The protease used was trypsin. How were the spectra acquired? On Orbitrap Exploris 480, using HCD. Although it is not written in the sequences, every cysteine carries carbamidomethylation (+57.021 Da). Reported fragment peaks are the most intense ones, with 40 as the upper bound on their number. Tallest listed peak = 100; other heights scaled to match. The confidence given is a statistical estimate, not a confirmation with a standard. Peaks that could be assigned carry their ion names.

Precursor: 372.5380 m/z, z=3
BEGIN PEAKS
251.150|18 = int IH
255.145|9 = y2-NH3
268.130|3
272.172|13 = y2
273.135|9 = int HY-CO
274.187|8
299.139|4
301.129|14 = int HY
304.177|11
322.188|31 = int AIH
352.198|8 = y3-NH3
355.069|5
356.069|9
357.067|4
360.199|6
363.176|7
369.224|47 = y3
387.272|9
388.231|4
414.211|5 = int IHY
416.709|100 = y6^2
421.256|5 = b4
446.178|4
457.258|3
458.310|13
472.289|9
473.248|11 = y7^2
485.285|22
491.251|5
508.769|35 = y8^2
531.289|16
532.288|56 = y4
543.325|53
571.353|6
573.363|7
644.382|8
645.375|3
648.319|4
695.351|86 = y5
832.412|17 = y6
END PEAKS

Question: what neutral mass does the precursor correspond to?
Taking the proton mass 1.00728 off the m/z and then multiplying by 3 gives 1114.592 Da.

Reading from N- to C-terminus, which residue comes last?
That is arginine (R).

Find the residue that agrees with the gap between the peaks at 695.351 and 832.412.
The match is histidine (H): gap 137.061, residue mass 137.059.

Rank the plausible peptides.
{"VAIHYYPPR": "confident, 99%"}

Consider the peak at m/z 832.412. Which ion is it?
At m/z 832.412 the ion is y6, which denotes the last 6 residues (HYYPPR), charge 1+.